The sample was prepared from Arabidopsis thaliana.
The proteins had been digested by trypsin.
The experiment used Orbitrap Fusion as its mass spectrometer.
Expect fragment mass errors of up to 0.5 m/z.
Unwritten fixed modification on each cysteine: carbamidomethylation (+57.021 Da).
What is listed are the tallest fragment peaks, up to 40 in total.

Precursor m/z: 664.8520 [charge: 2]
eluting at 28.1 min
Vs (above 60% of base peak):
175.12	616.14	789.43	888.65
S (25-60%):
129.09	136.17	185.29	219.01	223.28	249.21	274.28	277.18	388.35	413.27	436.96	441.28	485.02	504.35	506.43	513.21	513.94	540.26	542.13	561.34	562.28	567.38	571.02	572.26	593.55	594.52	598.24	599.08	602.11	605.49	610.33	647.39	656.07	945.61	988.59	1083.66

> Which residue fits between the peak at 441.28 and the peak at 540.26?
Subtraction gives 98.98, which matches the residue mass of valine (V) (99.07).

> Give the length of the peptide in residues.
The peptide has 12 residues.

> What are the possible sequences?
VFGHVGEVTEVR, 99%

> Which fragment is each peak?
789.43 -> y7, 888.65 -> y8, 175.12 -> y1, 413.27 -> a4 or b8(2+), 274.28 -> y2, 656.07 -> prec-18(2+), 504.35 -> y4, 542.13 -> y10(2+), 441.28 -> b4, 540.26 -> b5

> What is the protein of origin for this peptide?
At2g44720/F16B22.21 (At2g44710, Q8RWQ1), residues 233 to 244 (not unique: other genes encoding it, 4).